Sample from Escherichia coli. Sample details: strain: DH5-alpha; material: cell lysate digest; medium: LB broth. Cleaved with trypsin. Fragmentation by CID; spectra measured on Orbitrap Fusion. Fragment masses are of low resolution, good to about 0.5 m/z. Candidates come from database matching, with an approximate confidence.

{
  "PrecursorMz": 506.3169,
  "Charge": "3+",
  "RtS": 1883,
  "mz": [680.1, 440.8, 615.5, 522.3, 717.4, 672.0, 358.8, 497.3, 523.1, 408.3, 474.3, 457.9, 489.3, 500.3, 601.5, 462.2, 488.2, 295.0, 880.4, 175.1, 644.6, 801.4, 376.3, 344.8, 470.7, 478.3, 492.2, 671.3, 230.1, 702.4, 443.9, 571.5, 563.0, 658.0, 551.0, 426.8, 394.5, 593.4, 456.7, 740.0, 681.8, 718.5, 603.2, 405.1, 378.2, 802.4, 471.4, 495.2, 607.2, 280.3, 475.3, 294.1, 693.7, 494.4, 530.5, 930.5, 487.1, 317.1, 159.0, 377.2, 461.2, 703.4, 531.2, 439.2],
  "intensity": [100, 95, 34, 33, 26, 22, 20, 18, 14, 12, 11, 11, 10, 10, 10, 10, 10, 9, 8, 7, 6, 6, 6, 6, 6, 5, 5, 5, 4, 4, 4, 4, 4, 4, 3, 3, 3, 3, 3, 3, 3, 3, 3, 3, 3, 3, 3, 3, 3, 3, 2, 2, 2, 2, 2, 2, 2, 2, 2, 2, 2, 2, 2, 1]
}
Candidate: (tmt)-K(tmt)EVVEWLR (confident)
Modified residues: a TMT 6/10/11-plex tag on the N-terminus and a TMT 6/10/11-plex tag on K1
Formula: C65[13C]8H119N15[15N]2O17
Matched intensity: 30%
Bonds covered: 7 of 7
Source protein: 2-amino-3-ketobutyrate coenzyme A ligase (kbl, P0AB78)
Observed mass: 1515.929 Da
Marked peaks:
615.5,b6 2+
522.3,b5 2+
672.0,b7 2+
358.8,b2 2+
408.3,b3 2+
474.3,y3
457.9,b4 2+
500.3,prec-H2O 3+
175.1,y1
801.4,y6
702.4,y5
603.2,y4
802.4,y6 13C
475.3,y3 13C
930.5,y7
703.4,y5 13C